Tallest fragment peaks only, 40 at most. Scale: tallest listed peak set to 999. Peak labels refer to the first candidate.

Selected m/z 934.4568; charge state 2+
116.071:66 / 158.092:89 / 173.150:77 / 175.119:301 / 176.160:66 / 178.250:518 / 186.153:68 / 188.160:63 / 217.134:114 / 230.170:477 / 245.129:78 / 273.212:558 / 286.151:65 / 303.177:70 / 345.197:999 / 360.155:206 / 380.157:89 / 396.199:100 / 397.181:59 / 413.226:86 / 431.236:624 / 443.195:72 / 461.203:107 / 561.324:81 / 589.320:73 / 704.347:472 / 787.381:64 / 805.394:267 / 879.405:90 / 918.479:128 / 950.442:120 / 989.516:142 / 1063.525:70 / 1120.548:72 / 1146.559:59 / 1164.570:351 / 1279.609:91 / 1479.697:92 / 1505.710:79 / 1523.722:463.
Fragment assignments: 158.09 = y1-NH3, 175.12 = y1, 217.13 = internal-PF-CO, 230.17 = cleaved tag, 245.13 = internal-PF, 286.15 = y2-NH3, 303.18 = y2, 345.20 = b1, 360.16 = internal-PFD, 413.23 = y3-H2O, 431.24 = y3, 461.20 = internal-PFDT, 561.32 = a3, 589.32 = b3, 704.35 = b4, 787.38 = b5-H2O, 805.39 = b5, 879.41 = y7, 918.48 = b6, 950.44 = y8, 989.52 = b7, 1063.53 = y9, 1146.56 = y10-H2O, 1164.57 = y10, 1279.61 = y11, 1505.71 = y13-H2O, 1523.72 = y13
Possible peptides:
- [TMT6plex]-DPFDTLATMTDQQR (confident)
PTMs: a TMT 6/10/11-plex tag on the N-terminus | Formula: C76[13C]4H127N20[15N]O28S | Calculated monoisotopic mass: 1866.8985 Da | From protein: Zinc finger RNA-binding protein (ZFR, Q96KR1) | Position in protein: 994-1007 | Organism: Homo sapiens | Order taken from the database: P2-F3, T8-D11

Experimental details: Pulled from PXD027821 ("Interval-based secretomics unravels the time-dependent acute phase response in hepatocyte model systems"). Material from Homo sapiens was analysed. Conditions of this sample: material: secretome (cell culture supernatant). Cleaved with trypsin. Acquired on Q Exactive.